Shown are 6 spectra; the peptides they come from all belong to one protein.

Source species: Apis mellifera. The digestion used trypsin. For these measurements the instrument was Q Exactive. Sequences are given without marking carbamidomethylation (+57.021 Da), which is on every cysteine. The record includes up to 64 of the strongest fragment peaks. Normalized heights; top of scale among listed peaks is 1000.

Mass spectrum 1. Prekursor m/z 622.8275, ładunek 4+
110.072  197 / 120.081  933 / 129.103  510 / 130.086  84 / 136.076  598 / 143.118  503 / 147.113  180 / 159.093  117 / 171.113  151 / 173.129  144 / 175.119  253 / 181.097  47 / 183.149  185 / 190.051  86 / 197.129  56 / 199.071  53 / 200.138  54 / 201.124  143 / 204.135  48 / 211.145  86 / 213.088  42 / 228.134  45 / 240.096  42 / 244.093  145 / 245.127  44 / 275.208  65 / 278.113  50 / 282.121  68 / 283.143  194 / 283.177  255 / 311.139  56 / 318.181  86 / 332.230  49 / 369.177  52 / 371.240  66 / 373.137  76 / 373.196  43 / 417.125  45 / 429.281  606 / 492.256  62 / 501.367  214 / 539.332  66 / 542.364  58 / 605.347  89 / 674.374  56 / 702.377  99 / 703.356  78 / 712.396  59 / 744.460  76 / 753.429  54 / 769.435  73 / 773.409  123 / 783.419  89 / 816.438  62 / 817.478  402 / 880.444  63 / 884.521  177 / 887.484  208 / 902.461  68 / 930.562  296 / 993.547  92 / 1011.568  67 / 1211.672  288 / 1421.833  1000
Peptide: GIFYNEEVDPLSGHLFQLPGKK, secure
Peak annotations:
- immonium H, 110.07
- immonium F, 120.08
- y1-H2O, 129.10
- y1-NH3, 130.09
- immonium Y, 136.08
- a2, 143.12
- y1, 147.11
- b2, 171.11
- internal LS-CO, 173.13
- internal PL-CO, 183.15
- internal LS, 201.12
- internal PL, 211.15
- internal DP, 213.09
- internal NE, 244.09
- y2, 275.21
- internal YN, 278.11
- internal SGH, 282.12
- internal FY-CO, 283.14
- internal PGK, 283.18
- internal FY, 311.14
- b3, 318.18
- y3, 332.23
- internal NEE, 373.14
- y4, 429.28
- internal PLSGH, 492.26
- y5, 542.36
- y20(3+), 773.41
- y7, 817.48
- y8, 930.56
- y11, 1211.67
- y13, 1421.83

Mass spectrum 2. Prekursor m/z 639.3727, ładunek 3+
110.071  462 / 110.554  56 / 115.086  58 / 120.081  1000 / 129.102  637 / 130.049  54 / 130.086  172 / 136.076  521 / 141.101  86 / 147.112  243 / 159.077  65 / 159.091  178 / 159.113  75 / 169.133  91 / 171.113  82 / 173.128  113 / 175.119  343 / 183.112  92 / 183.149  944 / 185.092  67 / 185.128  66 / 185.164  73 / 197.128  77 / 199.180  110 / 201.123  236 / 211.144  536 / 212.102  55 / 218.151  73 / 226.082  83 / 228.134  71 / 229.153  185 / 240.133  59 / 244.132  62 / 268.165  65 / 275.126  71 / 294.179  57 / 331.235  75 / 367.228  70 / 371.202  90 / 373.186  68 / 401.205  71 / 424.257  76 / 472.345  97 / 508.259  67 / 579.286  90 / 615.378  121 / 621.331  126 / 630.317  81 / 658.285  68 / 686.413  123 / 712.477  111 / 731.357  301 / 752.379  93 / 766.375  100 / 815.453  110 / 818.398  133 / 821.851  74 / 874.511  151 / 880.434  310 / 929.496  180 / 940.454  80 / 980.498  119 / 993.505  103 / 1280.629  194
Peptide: IKQFFPILNEAGNILAK, secure
Peak annotations:
- immonium F, 120.08
- y1-H2O, 129.10
- y1-NH3, 130.09
- y1, 147.11
- y2-NH3, 201.12
- y2, 218.15
- y3, 331.24
- y6, 615.38
- y7, 686.41
- y8, 815.45
- b7, 874.51
- y9, 929.50

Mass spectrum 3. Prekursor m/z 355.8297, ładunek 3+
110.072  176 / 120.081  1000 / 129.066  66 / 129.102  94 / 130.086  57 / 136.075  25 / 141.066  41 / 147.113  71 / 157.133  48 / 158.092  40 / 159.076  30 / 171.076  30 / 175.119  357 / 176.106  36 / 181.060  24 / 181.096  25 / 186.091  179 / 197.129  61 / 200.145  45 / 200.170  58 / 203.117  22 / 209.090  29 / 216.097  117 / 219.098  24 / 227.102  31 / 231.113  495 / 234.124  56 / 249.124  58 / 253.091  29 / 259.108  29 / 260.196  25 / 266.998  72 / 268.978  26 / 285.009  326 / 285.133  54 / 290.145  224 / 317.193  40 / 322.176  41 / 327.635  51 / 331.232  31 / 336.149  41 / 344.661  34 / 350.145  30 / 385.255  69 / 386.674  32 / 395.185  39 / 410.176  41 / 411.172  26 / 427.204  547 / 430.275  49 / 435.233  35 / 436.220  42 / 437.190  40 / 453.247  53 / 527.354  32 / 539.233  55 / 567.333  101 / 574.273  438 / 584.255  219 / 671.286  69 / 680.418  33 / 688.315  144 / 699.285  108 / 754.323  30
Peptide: EFTNFHDR, secure
Peak annotations:
- immonium H, 110.07
- immonium F, 120.08
- y1-NH3, 158.09
- y1, 175.12
- internal TN, 216.10
- a2, 249.12
- internal HD, 253.09
- b2-H2O, 259.11
- internal FH, 285.13
- y2, 290.15
- y5-NH3(2+), 336.15
- y5(2+), 344.66
- y6-NH3(2+), 386.67
- y6(2+), 395.19
- y3-NH3, 410.18
- y3, 427.20
- y4, 574.27
- y5-NH3, 671.29
- y5, 688.32

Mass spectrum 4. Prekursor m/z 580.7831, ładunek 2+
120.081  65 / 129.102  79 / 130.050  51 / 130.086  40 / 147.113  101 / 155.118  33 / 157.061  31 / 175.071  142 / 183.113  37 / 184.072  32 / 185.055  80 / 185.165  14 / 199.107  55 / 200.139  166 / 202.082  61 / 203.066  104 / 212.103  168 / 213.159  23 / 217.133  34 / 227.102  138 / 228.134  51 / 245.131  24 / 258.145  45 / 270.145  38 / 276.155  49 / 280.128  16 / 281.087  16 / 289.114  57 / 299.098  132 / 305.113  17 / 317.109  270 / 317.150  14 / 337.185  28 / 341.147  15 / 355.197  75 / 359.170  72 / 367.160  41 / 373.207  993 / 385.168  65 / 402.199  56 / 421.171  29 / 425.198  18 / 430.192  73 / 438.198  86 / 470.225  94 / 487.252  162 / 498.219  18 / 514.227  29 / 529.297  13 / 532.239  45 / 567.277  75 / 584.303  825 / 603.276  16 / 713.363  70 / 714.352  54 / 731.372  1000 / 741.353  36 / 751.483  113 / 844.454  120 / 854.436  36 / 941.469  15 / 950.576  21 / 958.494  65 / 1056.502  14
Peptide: DSNIFPNPEK, secure
Peak annotations:
- immonium F, 120.08
- y1-H2O, 129.10
- y1-NH3, 130.09
- y1, 147.11
- a2, 175.07
- internal SN-H2O, 184.07
- b2-H2O, 185.06
- internal PE-CO, 199.11
- internal NI-CO, 200.14
- internal SN, 202.08
- b2, 203.07
- internal PN, 212.10
- internal PE, 227.10
- internal NI, 228.13
- y2-H2O, 258.15
- y2, 276.16
- a3, 289.11
- b3-H2O, 299.10
- b3, 317.11
- internal NPE, 341.15
- y3-H2O, 355.20
- internal FPN, 359.17
- y3, 373.21
- a4, 402.20
- b4, 430.19
- internal PNPE, 438.20
- y4-NH3, 470.23
- y4, 487.25
- y5-NH3, 567.28
- y5, 584.30
- y6-H2O, 713.36
- y6-NH3, 714.35
- y6, 731.37
- y7, 844.45
- y8-NH3, 941.47
- y8, 958.49

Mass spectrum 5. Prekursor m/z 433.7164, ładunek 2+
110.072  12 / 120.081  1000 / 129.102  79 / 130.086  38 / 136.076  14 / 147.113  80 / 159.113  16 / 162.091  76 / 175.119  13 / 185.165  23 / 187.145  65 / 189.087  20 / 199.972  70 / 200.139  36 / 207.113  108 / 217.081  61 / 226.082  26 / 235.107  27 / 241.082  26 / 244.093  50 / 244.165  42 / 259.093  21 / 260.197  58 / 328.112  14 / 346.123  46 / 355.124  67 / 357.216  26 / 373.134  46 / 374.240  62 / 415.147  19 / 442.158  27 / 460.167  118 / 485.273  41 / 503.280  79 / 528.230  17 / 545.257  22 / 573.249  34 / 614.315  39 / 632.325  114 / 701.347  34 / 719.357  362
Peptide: FSEENIK, secure
Peak annotations:
- immonium F, 120.08
- y1-H2O, 129.10
- y1-NH3, 130.09
- y1, 147.11
- internal SE-CO, 189.09
- a2, 207.11
- internal SE, 217.08
- internal EN-H2O, 226.08
- b2, 235.11
- internal EE-H2O, 241.08
- internal EN, 244.09
- internal EE, 259.09
- y2, 260.20
- internal SEE-H2O, 328.11
- internal SEE, 346.12
- internal EEN-H2O, 355.12
- y3-NH3, 357.22
- internal EEN, 373.13
- y3, 374.24
- internal SEEN, 460.17
- y4-H2O, 485.27
- y4, 503.28
- y5-H2O, 614.32
- y5, 632.33
- y6-H2O, 701.35
- y6, 719.36

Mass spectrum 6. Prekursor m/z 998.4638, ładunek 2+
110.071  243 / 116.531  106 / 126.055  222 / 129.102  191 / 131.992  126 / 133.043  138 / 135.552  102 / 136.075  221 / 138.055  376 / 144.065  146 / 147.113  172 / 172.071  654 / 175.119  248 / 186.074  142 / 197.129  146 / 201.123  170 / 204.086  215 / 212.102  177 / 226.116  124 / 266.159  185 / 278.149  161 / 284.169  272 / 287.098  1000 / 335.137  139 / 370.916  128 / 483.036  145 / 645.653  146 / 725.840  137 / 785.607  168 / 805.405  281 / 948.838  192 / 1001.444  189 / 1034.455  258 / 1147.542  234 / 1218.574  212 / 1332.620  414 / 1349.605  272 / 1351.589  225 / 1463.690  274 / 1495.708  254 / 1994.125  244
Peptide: NGDLTYNALNDMNYLHK, secure
Peak annotations:
- immonium H, 110.07
- y1-H2O, 129.10
- immonium Y, 136.08
- y1, 147.11
- b2, 172.07
- y2-H2O, 266.16
- y2, 284.17
- b3, 287.10
- y6, 805.41
- y8, 1034.46
- y9, 1147.54
- y10, 1218.57
- y11, 1332.62
- y12, 1495.71

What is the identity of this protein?
Cytochrome P450 6k1 (552418, A0A7M7R984).

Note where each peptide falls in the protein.
EFTNFHDR (103-110), GIFYNEEVDPLSGHLFQLPGKK (111-132), IKQFFPILNEAGNILAK (149-165), NGDLTYNALNDMNYLHK (355-371), DSNIFPNPEK (419-428), FSEENIK (434-440).

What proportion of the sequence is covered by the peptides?
Coverage by residue: 81 of 512 (16%).